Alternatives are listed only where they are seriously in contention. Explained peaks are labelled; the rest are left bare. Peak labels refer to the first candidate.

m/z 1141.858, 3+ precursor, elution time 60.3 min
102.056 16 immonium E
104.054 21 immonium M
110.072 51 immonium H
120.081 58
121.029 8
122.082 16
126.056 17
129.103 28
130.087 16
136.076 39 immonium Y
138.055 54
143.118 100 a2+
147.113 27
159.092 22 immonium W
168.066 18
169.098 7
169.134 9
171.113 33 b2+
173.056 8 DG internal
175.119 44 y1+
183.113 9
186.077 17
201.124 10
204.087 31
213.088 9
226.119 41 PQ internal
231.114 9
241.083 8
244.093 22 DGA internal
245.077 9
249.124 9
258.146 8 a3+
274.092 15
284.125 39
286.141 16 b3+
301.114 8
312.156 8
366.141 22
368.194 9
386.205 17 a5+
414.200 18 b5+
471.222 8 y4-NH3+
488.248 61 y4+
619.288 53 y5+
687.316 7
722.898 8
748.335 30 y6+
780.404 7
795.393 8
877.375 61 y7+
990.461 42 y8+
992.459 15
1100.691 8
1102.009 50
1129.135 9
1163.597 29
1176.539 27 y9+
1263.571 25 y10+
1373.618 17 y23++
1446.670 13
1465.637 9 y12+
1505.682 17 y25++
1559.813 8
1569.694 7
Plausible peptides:
- GLDGATYDLEGHPQYLLDSN[Deamidated]SWIEEMPSER (80%)
- GLDGATYDLEGHPQ[Deamidated]YLLDSNSWIEEMPSER (10%)
The peaks do not settle the modification site.
Precursor neutral mass: 3422.552 Da

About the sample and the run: Source species: Homo sapiens. Recorded for this sample: material: cerebrospinal fluid; extract: strong anion exchange eluate, 0.8 M NaCl, chondroitinase ABC; method: Q Exactive, HCD. Ion dissociation was performed by HCD.